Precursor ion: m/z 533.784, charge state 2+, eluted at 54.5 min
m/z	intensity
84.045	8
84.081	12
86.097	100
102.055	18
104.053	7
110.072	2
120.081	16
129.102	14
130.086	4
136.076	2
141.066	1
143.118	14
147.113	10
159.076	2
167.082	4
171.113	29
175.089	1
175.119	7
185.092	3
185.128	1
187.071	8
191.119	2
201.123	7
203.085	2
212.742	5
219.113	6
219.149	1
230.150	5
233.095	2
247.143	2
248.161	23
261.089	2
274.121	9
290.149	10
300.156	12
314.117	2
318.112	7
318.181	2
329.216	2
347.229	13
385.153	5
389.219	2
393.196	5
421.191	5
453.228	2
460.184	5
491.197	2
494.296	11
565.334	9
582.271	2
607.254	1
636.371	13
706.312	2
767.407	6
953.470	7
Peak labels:
147.113 → y1
248.161 → y2
347.229 → y3
494.296 → y4
565.334 → y5
636.371 → y6
767.407 → y7
953.470 → y9
171.113 → b2
300.156 → b3
129.102 → y1-H2O
130.086 → y1-NH3
230.150 → y2-H2O
329.216 → y3-H2O
143.118 → a2
159.076 → internal GE-CO
175.089 → internal MA-CO
187.071 → internal GE
191.119 → internal AF-CO
201.123 → internal VT
203.085 → internal MA
219.113 → internal AF
219.149 → internal FV-CO
233.095 → internal EM-CO
247.143 → internal FV
261.089 → internal EM
274.121 → internal MAA
290.149 → internal AAF
318.112 → internal GEM
318.181 → internal AFV
389.219 → internal AAFV
421.191 → internal MAAF
84.045 → imm. E-H2O
84.081 → imm. K-NH3
86.097 → imm. L/I
102.055 → imm. E
104.053 → imm. M
120.081 → imm. F
Match: LGEMAAFVTK - high, 99%
Modifications: none
Formula: C48H79N11O14S
Share of listed intensity explained: 89%
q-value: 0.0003
Neutral mass: 1065.553 Da
Order not fixed by the main ion series: none

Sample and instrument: The specimen is from Hyphomicrobium sp. MC8b. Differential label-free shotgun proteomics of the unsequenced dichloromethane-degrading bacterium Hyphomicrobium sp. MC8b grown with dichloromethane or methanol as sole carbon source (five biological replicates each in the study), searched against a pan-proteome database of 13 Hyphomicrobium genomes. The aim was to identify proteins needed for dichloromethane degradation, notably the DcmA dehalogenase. Cell pellets lysed in LDS buffer with bead beating; short SDS-PAGE, single gel band in-gel trypsin digestion; nanoLC C18 90-min gradient on Q Exactive HF, Top20 data-dependent HCD, label-free quantification. The peptides come from proteins digested with trypsin. The mass spectrometer used for acquisition was Q Exactive HF.